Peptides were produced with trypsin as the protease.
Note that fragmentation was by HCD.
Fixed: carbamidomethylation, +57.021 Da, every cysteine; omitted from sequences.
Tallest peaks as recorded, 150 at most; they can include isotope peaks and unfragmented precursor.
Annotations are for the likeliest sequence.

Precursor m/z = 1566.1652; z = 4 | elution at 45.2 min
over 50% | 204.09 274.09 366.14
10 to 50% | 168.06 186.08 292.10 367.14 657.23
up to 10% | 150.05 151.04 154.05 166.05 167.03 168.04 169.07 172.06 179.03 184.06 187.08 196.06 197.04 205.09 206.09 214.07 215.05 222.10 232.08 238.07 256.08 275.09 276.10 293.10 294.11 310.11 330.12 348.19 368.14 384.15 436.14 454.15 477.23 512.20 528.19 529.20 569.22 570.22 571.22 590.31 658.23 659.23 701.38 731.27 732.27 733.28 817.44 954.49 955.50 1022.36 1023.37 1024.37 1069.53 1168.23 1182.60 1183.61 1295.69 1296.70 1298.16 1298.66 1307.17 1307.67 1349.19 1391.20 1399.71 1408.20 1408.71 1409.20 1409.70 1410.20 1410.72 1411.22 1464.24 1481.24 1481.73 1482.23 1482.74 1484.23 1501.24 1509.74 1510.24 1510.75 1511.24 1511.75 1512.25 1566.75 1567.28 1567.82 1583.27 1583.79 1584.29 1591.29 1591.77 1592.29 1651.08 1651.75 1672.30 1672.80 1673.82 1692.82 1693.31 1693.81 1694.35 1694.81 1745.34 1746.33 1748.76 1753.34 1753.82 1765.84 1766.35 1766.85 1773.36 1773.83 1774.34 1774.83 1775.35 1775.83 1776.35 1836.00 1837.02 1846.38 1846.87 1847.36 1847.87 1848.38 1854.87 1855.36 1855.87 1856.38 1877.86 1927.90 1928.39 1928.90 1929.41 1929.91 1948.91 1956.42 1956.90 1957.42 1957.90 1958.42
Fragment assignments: nothing assigned
ID: unassigned
Precursor neutral mass: 6260.632 Da